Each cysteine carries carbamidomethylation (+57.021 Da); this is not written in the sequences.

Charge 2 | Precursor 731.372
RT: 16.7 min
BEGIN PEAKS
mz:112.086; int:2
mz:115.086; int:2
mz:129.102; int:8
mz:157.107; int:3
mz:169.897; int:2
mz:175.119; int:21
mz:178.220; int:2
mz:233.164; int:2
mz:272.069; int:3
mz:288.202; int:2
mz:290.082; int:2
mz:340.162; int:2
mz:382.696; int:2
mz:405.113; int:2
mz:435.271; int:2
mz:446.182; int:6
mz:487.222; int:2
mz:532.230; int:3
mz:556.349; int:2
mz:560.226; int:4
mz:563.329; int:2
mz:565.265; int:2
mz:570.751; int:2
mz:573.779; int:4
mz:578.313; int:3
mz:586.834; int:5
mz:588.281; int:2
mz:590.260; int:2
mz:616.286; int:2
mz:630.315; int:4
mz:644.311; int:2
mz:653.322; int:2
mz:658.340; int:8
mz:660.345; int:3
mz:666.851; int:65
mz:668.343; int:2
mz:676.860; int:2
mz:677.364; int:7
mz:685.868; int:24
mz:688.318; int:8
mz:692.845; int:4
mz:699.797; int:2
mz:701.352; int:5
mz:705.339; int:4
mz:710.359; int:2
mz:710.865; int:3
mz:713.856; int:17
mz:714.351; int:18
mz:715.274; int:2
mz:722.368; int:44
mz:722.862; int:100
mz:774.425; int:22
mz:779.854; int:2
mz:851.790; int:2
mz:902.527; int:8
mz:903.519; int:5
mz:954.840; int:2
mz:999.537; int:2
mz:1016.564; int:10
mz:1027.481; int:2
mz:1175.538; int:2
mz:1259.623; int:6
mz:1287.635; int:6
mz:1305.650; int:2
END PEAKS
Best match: ECRNKPNQFIR - 99%
Modifications: only the fixed ones
Elemental formula: C61H100N22O18S
Monoisotopic mass: 1460.7307 Da
Matched intensity: 71%
Backbone bonds with an ion: 10 of 10
Precursor neutral mass: 1460.729 Da
Residues whose order the peaks leave open: none
Ions assigned: R-NH3 immonium (112.086), y1-H2O (157.107), y1 (175.119), b2-H2O (272.069), y2 (288.202), b2 (290.082), internal PNQ (340.162), y3 (435.271), b3 (446.182), a4 (532.230), b4 (560.226), y4 (563.329), y9²⁺ (586.834), b10²⁺ (644.311), y10-NH3²⁺ (658.340), y5-NH3 (660.345), y10²⁺ (666.851), y5 (677.364), b5 (688.318), precursor-H2O²⁺ (722.368), precursor-NH3²⁺ (722.862), y6 (774.425), y7 (902.527), y8-NH3 (999.537), y8 (1016.564), b8 (1027.481), a10 (1259.623), b10 (1287.635)

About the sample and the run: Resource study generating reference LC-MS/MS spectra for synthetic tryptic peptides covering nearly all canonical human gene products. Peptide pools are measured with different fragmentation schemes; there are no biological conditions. Recorded for this sample: run type: standard. The peptide ions were fragmented by HCD. These are synthetic peptides, not a digest.